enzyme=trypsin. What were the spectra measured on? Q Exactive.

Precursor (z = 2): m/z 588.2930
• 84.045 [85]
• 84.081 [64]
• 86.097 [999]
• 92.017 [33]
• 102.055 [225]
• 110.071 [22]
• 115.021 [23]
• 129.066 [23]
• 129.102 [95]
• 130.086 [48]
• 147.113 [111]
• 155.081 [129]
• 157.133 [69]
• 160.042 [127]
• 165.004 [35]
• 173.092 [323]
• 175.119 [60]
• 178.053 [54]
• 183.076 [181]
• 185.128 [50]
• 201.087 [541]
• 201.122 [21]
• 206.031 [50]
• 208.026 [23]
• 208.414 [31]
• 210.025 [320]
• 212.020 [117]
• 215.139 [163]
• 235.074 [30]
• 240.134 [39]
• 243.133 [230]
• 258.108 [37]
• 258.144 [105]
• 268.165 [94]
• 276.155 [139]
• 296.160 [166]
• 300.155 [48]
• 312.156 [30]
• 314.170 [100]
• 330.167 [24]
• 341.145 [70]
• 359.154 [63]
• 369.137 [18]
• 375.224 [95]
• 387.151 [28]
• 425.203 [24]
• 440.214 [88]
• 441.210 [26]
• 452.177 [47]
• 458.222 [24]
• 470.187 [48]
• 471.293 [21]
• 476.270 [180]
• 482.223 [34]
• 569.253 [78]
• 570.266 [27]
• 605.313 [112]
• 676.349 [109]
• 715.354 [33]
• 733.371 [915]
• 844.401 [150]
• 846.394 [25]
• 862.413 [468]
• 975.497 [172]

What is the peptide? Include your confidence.
EALEGAETVEK, probability 0.99

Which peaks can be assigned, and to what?
84.045 -> immonium E-H2O, 84.081 -> immonium K-NH3, 86.097 -> immonium L/I, 102.055 -> a1, 129.066 -> int. GA, 129.102 -> y1-H2O, 130.086 -> y1-NH3, 147.113 -> y1, 157.133 -> int. AL-CO, 173.092 -> a2, 183.076 -> b2-H2O, 185.128 -> int. AL, 201.087 -> b2, 201.122 -> int. TV, 215.139 -> int. LE-CO, 243.133 -> int. LE, 258.108 -> int. EGA, 258.144 -> y2-H2O, 276.155 -> y2, 296.160 -> b3-H2O, 300.155 -> int. LEG, 314.170 -> b3, 330.167 -> y6-NH3^2, 359.154 -> int. GAET, 375.224 -> y3, 387.151 -> int. EGAE, 425.203 -> b4-H2O, 476.270 -> y4, 482.223 -> b5-H2O, 605.313 -> y5, 676.349 -> y6, 715.354 -> y7-H2O, 733.371 -> y7, 844.401 -> y8-H2O, 862.413 -> y8, 975.497 -> y9